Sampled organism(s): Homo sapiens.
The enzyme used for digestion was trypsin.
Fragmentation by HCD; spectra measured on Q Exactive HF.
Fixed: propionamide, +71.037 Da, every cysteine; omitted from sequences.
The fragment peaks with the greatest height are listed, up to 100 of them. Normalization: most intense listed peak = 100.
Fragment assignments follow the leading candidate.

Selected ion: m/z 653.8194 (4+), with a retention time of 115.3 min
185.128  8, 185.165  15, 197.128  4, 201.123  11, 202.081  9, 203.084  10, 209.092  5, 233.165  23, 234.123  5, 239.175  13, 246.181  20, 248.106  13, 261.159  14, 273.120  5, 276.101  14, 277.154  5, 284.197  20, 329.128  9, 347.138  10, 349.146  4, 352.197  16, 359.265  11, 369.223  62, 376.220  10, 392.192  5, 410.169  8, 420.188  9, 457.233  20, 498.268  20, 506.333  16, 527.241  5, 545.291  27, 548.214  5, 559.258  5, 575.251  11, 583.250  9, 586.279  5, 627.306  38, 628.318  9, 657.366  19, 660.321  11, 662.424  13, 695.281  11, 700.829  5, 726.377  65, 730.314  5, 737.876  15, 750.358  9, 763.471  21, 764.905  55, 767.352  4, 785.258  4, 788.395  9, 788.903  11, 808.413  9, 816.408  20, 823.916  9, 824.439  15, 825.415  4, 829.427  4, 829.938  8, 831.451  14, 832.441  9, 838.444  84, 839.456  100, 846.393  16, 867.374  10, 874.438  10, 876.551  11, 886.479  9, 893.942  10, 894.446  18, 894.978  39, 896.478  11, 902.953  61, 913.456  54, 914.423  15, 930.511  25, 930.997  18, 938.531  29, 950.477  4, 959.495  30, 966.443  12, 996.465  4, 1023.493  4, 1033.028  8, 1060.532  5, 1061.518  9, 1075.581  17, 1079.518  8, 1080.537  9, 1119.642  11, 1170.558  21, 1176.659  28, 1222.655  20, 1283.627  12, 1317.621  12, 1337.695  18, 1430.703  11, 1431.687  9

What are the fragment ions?
m/z 248.106: a2
m/z 273.120: internal ASN
m/z 276.101: b2
m/z 329.128: b3-H2O
m/z 347.138: b3
m/z 352.197: y3-NH3
m/z 369.223: y3
m/z 420.188: internal ASNF
m/z 498.268: y4
m/z 548.214: b5
m/z 627.306: y5
m/z 695.281: b6
m/z 726.377: y6
m/z 737.876: y12²⁺
m/z 788.395: y13²⁺
m/z 788.903: y13²⁺ isotope
m/z 823.916: y14²⁺
m/z 839.456: y7
m/z 874.438: y15²⁺
m/z 893.942: y16-H2O²⁺
m/z 894.446: y16-NH3²⁺
m/z 902.953: y16²⁺
m/z 938.531: y8
m/z 950.477: y17-H2O²⁺
m/z 959.495: y17²⁺
m/z 966.443: b9
m/z 1033.028: y18²⁺
m/z 1075.581: y9
m/z 1222.655: y10
m/z 1337.695: y11

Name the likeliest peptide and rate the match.
CTASNFLGTATHDFHVIVEEPPR
Reliability: confident, 99%
Apparently also in the isolation window: VAIFGGTHGNELTGVFLVK/3 at m/z 653.70, with y2 246.181, b3 284.197, y3 359.265, y4 506.333, y6 662.424, y7 763.471, y8 876.551, y10 1119.642, y11 1176.659